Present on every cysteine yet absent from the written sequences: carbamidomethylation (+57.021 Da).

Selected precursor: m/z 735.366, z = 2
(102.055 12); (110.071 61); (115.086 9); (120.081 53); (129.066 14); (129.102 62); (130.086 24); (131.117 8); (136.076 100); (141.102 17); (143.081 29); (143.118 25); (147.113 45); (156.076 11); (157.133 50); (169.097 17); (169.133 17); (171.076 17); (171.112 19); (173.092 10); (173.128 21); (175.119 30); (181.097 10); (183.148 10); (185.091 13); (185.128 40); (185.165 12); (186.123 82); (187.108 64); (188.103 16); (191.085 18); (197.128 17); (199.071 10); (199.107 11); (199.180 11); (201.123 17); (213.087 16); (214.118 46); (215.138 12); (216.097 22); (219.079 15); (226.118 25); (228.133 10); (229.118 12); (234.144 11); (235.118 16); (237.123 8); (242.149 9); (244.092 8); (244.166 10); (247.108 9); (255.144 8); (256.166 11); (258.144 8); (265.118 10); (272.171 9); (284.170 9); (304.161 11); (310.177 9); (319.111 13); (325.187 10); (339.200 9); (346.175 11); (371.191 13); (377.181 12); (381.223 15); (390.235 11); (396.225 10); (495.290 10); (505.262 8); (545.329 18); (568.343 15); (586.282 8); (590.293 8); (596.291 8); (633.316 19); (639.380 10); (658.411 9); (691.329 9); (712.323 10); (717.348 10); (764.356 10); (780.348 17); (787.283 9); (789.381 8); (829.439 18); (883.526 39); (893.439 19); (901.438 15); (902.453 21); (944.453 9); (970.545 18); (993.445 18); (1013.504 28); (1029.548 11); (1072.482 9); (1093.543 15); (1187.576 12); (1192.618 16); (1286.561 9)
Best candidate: NVYTVLM(ox)QDGSVK
Estimated probability: 0.99
Mods: oxidation on M7
Chemical formula: C63H104N16O22S
Share of listed intensity explained: 27%
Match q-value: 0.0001
From protein: Zinc finger protein 704 (znf704, Q1LY51)
Taxon: Danio rerio
Order not fixed by the main ion series: N1-V2, T4-V5, G10-V12
Peak labels: immonium Y at 136.076 | a2 at 186.123 | y1-H2O at 129.102 | b2 at 214.118 | y1 at 147.113 | y1-NH3 at 130.086 | y8 at 893.439 | y6 at 633.316 | y8-CH4SO at 829.439 | y7 at 780.348 | y11-CH4SO at 1192.618 | y10 at 1093.543 | b3 at 377.181 | y4 at 390.235 | y5 at 505.262

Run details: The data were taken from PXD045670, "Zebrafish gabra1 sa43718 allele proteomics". This one is from Danio rerio. Proteins were cut into peptides with trypsin. Measurements were performed with Q Exactive as the instrument.